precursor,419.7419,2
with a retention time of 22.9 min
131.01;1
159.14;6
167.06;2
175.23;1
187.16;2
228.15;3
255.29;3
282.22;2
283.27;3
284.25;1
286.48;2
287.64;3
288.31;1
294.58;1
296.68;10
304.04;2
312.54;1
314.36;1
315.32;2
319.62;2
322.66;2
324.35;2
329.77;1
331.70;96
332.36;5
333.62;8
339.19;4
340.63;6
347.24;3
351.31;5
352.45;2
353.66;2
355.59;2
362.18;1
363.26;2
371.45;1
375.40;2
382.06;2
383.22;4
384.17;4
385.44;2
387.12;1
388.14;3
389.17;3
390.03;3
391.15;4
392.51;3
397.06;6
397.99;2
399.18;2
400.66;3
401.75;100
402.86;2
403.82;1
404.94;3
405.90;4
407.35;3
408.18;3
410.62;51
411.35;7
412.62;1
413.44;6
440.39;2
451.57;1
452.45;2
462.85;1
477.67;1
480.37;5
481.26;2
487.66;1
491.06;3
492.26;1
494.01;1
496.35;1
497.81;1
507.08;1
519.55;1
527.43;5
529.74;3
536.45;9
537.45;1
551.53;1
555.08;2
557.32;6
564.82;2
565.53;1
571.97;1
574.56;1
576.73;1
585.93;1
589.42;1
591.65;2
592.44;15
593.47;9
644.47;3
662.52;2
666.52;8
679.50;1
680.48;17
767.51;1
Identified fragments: {"b2": 159.14, "b3-H2O": 228.15, "y6-H2O^2": 331.70, "precursor-H2O^2": 410.62, "y6-H2O": 662.52, "b7-H2O": 666.52, "y6": 680.48}
First choice: ASSPVIEK(+8)
Confidence: very high
Other candidates: none
PTMs: a heavy SILAC label on K8 | Chemical formula: C30[13C]6H63N7[15N]2O13 | Calculated mass: 837.4687 Da | Error: +0.6 ppm | Cleavages seen: 1 of 7 | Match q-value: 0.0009 | Species: Staphylococcus aureus | Neutral mass: 837.469 Da

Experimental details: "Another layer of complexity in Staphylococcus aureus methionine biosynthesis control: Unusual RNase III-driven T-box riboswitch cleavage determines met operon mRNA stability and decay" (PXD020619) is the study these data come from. The sample was taken from Staphylococcus aureus subsp. aureus str. Newman. Proteins were subjected to digestion with trypsin. Spectra were acquired by CID fragmentation. Fragment masses are of low resolution, good to about 0.5 m/z.